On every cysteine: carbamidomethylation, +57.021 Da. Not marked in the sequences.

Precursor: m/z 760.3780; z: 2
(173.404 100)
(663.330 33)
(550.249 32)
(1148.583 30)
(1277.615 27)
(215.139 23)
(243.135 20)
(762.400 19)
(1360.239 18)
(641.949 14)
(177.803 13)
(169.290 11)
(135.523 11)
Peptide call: LEEDGTLVLSNDSK
Estimated confidence: strong
Competing matches: none found
Elemental formula: C63H106N16O27; Theoretical neutral mass: 1518.7413 Da; Intensity explained: 52%; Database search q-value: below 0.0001; Source protein: GIY-YIG domain-containing protein (FEAC_14220, A0A0D8FUK1); Neutral mass: 1518.741 Da; Stretches of unproven order: L1-E2, D4-L7, S10-K14
Annotated peaks: 550.249 y5, 663.330 y6 +L, 762.400 y7 +V, 1148.583 y11, 1277.615 y12 +E, 243.135 b2 +LE, 215.139 a2

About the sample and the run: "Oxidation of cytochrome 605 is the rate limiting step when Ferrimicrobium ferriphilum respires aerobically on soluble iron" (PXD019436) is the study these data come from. Taxonomy: Ferrimicrobium acidiphilum DSM 19497. The study asks which respiratory proteins let the acidophilic actinobacterium Ferrimicrobium acidiphilum oxidise extracellular ferrous iron, combining in situ absorbance kinetics on intact cells with genomic and proteomic analysis. For the proteome, a single cell pellet was digested and fractionated offline into 12 fractions, each analysed by LC-MS/MS. Experimental condition: strain: DSM 19497; material: cells. Protease for the digest: trypsin. Instrument used: Orbitrap Fusion. Fragmentation used: HCD.